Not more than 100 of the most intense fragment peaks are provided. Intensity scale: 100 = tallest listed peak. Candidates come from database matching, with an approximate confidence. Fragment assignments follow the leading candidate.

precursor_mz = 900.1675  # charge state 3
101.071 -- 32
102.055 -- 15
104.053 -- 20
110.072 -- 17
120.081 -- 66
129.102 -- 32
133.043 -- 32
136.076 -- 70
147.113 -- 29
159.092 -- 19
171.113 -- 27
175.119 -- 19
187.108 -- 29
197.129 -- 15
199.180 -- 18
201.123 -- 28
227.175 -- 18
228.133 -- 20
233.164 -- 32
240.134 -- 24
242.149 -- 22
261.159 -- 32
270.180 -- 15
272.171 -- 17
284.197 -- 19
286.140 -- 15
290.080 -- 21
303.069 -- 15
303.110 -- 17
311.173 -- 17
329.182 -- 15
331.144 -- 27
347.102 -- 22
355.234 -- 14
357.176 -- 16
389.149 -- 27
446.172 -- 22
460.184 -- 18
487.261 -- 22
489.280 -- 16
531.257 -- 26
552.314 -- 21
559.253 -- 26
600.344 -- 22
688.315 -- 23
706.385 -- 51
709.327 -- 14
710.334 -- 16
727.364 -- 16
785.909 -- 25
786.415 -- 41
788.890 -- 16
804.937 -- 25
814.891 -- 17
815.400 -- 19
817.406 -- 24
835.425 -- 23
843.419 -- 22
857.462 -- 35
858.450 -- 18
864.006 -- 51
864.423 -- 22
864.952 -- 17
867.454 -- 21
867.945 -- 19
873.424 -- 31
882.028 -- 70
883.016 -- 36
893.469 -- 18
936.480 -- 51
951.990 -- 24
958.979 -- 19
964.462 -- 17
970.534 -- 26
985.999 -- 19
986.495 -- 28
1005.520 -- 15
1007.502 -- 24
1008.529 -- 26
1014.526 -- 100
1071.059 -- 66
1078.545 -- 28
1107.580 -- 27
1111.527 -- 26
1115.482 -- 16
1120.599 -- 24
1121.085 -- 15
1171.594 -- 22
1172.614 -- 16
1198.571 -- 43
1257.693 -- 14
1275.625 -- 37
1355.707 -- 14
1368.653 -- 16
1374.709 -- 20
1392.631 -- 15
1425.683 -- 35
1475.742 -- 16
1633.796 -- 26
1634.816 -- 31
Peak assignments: 147.11 -> y1 | 489.28 -> y4 | 1172.61 -> y10 | 1275.63 -> y11 | 1374.71 -> y12 | 1475.74 -> y13 | 788.89 -> y14(2+) | 1633.80 -> y15 | 817.41 -> y15(2+) | 951.99 -> y18(2+) | 1008.53 -> y19(2+) | 242.15 -> b3 | 129.10 -> y1-H2O | 552.31 -> b7-H2O | 101.07 -> a2 | 110.07 -> imm H | 120.08 -> imm F | 159.09 -> imm W
ID: GALGSIALLGLVGTTVCSAFQHLGWVK
How sure: 0.90
Mods: none
Theoretical neutral mass: 2697.4676 Da
Bond coverage: 11 of 26
Protein: Glutathione S-transferase 3, mitochondrial (MGST3, O14880)
Location: 115-141
Taxon: Homo sapiens
Precursor neutral mass: 2697.481 Da
Stretches of unproven order: G1-L3, G4-L8, G10-V12, S18-L23, G24-V26

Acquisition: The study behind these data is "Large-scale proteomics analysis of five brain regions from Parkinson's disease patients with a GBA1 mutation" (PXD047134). The sample was sourced from Homo sapiens. The sample: material: brain tissue; clinical group: idiopathic Parkinson's disease. The digestion used trypsin. Instrument = Q Exactive HF; fragmentation = HCD.